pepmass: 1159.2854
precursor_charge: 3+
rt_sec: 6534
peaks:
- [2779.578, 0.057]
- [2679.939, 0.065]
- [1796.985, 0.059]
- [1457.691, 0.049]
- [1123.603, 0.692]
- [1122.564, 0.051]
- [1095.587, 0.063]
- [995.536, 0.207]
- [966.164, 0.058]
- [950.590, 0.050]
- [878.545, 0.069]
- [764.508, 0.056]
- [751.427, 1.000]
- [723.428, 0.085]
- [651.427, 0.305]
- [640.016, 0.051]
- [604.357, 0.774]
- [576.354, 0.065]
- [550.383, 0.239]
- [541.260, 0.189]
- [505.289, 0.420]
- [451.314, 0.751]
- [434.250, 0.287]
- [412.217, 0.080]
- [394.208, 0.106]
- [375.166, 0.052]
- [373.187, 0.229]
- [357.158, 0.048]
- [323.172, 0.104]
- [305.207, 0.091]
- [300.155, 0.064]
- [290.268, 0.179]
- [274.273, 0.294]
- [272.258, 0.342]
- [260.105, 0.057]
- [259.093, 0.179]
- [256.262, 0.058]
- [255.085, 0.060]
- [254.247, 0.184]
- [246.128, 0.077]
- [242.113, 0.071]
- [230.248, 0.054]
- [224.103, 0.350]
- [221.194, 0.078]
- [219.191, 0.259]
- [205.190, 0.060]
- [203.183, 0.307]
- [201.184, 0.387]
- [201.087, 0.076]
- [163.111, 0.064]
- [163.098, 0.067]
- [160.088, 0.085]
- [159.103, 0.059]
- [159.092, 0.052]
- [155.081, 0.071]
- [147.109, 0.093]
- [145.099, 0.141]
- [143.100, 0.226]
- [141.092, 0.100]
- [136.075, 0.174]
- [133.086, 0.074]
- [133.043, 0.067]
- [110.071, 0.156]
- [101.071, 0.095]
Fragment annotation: 451.314 is y(1) +K[+304.2054], 550.383 is y(2) +V, 651.427 is y(3) +T, 764.508 is y(4) +L, 878.545 is y(5) +N, 434.250 is b(1) +[+304.2054]-E, 505.289 is b(2) +A, 604.357 is b(3) +V, 751.427 is b(4) +F, 995.536 is b(6) +PF, 1123.603 is b(7) +Q, 576.354 is a(3), 723.428 is a(4), 155.081 is internal-PG, 201.087 is internal-AE, 224.103 is internal-PGS-H2O, 242.113 is internal-PGS, 260.105 is internal-VC[+57.0215], 300.155 is internal-VAE, 357.158 is internal-C[+57.0215]IT-H2O, 373.187 is internal-PFQ, 375.166 is internal-C[+57.0215]IT, 412.217 is internal-PGSVA, 541.260 is internal-PGSVAE, 101.071 is immonium Q, 133.043 is immonium C(cam), 305.207 is cleaved tag
Top hit: [+304.2054]-EAVFPFQPGSVAEVC[+57.0215]ITFDQANLTVK[+304.2054]
Assignment confidence: 90%
PTMs: an iTRAQ 8-plex tag on the N-terminus, carbamidomethylation on C15 and an iTRAQ 8-plex tag on K26; Molecular formula: C144[13C]14H247N37[15N]2O46S; Calculated mass: 3474.8319 Da; Backbone bonds with an ion: 11 of 25; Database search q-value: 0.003; Source protein: Galectin-1 (LGALS1, P09382); Protein positions: 75-100; Measured neutral mass: 3474.834 Da; Order not shown by the fragments: P5-F6, P8-A21

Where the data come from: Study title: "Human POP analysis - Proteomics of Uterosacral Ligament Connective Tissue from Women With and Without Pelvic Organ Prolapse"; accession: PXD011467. Biological source: Homo sapiens. Sample conditions: material: uterosacral ligament connective tissue. Protease used: trypsin. For these measurements the instrument was Q Exactive.